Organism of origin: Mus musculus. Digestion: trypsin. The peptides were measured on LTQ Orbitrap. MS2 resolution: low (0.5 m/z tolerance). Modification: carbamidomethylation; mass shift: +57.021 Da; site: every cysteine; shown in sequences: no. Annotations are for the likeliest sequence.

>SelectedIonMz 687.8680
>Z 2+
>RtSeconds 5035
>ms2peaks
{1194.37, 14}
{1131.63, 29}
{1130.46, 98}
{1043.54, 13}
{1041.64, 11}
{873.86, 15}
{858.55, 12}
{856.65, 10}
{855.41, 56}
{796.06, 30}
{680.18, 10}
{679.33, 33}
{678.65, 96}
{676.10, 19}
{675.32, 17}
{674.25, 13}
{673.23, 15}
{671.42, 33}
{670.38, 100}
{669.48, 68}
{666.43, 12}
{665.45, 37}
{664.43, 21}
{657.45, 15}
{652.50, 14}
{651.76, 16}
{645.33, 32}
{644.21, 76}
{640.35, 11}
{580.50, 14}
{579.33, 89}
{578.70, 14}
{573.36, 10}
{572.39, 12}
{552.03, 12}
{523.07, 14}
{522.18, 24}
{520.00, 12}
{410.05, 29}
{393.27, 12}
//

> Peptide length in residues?
Number of residues: 12.

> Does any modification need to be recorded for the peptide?
Yes, as follows: a heavy SILAC label on R12.

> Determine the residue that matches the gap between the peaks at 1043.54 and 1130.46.
Gap 86.92: serine (S), residue mass 87.03.

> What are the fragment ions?
393.27 -> y3, 522.18 -> y4, 579.33 -> y5, 1043.54 -> y9, 1130.46 -> y10, 665.45 -> b6, 1194.37 -> b11, 678.65 -> parent-H2O^2, 580.50 -> y5 M+1, 666.43 -> b6 M+1, 1131.63 -> y10 M+1

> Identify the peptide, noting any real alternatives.
1. MISGLYMGELVR(+6.02) [near certain, 99%]

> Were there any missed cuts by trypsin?
No missed sites.

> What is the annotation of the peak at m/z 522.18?
The peak at m/z 522.18 comes from y4, that is, the last 4 residues (ELVR), charge 1+.